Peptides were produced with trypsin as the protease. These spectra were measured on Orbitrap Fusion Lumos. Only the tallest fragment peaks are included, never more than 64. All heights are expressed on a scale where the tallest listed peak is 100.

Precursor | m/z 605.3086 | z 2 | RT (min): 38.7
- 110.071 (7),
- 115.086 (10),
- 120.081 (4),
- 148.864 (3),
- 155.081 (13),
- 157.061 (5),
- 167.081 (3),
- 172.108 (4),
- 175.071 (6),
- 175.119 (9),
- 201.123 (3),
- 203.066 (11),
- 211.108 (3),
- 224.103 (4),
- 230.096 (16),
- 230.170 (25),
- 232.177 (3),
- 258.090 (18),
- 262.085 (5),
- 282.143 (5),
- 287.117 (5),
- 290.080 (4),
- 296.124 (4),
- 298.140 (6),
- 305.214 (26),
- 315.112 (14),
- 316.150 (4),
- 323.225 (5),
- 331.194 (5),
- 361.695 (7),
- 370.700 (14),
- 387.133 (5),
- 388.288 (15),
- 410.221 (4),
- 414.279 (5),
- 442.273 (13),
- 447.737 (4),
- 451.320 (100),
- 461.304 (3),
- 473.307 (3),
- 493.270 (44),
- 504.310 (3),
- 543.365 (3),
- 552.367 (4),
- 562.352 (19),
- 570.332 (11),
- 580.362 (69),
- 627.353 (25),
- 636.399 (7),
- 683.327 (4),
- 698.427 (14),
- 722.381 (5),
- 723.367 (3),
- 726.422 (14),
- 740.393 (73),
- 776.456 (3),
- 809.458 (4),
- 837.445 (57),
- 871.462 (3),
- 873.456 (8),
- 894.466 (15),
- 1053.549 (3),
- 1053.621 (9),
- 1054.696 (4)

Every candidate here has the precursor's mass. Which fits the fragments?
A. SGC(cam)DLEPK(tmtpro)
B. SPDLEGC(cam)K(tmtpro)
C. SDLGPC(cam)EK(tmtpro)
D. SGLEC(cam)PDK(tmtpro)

It's C: SDLGPC(cam)EK(tmtpro). Count of matched b and y ions: 1 for A, 1 for B, 8 for C and 1 for D.

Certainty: confident
Explained peaks: {"155.081": "int. GP", "175.071": "a2", "203.066": "b2", "230.096": "int. PC(cam)-CO", "258.090": "int. PC(cam)", "262.085": "int. C(cam)E-CO", "290.080": "int. C(cam)E", "298.140": "b3-H2O", "305.214": "whole tag", "315.112": "int. GPC(cam)", "316.150": "b3", "387.133": "int. PC(cam)E", "410.221": "y4-H2O++", "447.737": "y5++", "451.320": "y1", "562.352": "y2-H2O", "580.362": "y2", "722.381": "y3-H2O", "723.367": "y3-NH3", "740.393": "y3", "837.445": "y4", "894.466": "y5"}